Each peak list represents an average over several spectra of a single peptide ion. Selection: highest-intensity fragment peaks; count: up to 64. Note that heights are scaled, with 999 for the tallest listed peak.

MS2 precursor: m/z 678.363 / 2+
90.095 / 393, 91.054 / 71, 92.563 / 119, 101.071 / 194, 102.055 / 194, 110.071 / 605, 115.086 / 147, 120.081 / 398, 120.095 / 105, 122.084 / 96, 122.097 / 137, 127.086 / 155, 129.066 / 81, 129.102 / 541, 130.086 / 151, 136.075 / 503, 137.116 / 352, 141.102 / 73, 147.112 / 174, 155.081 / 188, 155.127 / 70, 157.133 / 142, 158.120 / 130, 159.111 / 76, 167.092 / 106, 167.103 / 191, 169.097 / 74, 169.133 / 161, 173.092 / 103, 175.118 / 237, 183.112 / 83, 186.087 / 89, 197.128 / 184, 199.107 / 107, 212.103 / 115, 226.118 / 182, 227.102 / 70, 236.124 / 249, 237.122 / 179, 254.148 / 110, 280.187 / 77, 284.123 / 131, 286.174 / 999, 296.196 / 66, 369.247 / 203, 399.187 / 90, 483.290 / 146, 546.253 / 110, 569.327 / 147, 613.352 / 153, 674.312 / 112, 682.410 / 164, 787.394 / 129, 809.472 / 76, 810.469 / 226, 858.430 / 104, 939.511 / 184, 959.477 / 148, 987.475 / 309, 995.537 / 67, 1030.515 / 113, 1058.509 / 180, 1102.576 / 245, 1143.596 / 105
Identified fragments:
369.247  y3
569.327  y5
682.410  y6
810.469  y7
939.511  y8
1102.576  y9
254.148  b2
546.253  b4
674.312  b5
787.394  b6
858.430  b7
987.475  b8
1058.509  b9
237.122  b2-NH3
959.477  a8
1030.515  a9
101.071  Imm-Q
102.055  Imm-E
136.075  Imm-Y
Rank 1: SR(+10)YEQLAEAIR(+10)
Probability: 99%
Mods: a heavy SILAC label on R2 and a heavy SILAC label on R11; Formula: C45[13C]12H94N10[15N]8O19; Bond coverage: 8 of 10; Organism: Escherichia coli

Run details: Biological source: Escherichia coli. Fragmented by HCD.